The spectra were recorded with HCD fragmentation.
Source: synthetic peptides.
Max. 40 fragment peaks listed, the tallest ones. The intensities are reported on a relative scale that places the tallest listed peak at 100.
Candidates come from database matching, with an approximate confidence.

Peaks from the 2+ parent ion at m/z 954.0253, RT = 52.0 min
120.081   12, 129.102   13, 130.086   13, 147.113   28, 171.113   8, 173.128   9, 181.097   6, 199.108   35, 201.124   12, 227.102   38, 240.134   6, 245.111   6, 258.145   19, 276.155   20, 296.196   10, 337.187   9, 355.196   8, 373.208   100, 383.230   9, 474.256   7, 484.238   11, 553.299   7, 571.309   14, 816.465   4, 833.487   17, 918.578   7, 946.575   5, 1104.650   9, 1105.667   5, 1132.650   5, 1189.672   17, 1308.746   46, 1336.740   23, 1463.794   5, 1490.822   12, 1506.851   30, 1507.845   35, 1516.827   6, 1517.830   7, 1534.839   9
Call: LSLSLYRIWGFPTPEK (prob. 0.99)
PTMs: none
Elemental formula: C92H139N21O23
Calculated mass: 1906.0353 Da
Precursor mass error: +0.4 ppm
Matched intensity: 91%
Bond coverage: 10 of 15
Order not fixed by the main ion series: L1-S2, L3-R7
Peak assignments:
120.08 imm F
129.10 y1-H2O
130.09 y1-NH3
147.11 y1
171.11 internal PT-CO
173.13 a2
181.10 internal PT-H2O
199.11 internal PT
201.12 b2
227.10 internal PE
258.15 y2-H2O
276.16 y2
296.20 b3-H2O
355.20 y3-H2O
373.21 y3
383.23 b4-H2O
474.26 y4
553.30 y5-H2O
571.31 y5
833.49 b7
918.58 a8
946.58 b8
1104.65 a9
1132.65 b9
1189.67 b10
1308.75 a11
1336.74 b11
1506.85 a13
1507.85 a13 isotope
1516.83 b13-H2O
1517.83 b13-H2O isotope
1534.84 b13